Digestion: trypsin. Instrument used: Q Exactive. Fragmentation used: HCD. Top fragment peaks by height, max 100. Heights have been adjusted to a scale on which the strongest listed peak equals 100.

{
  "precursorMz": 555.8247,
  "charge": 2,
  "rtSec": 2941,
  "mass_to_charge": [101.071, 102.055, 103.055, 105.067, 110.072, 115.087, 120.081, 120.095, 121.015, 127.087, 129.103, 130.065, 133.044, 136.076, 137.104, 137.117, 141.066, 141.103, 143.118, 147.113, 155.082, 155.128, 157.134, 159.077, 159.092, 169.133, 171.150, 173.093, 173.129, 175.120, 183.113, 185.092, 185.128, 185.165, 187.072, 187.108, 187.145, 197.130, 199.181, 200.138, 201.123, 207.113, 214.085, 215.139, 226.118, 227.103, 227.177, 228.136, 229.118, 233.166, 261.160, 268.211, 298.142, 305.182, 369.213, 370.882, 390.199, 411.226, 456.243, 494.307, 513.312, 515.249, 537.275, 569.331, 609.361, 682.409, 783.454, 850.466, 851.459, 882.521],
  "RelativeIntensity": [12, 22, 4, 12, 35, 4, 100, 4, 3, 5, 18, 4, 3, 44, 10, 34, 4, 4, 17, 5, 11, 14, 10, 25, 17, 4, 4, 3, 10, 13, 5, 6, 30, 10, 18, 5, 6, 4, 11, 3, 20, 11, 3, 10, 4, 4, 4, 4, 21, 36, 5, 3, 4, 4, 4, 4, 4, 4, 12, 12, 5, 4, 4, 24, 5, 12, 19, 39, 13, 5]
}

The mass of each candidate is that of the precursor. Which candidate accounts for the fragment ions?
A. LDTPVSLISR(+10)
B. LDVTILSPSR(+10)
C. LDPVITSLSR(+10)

Choice B, LDVTILSPSR(+10).

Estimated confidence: very high
Assignments: [(185.13, "y1+"), (201.12, "a2+"), (229.12, "b2+"), (369.21, "y3+"), (411.23, "b4-H2O+"), (456.24, "y4+"), (569.33, "y5+"), (682.41, "y6+"), (783.45, "y7+"), (882.52, "y8+")]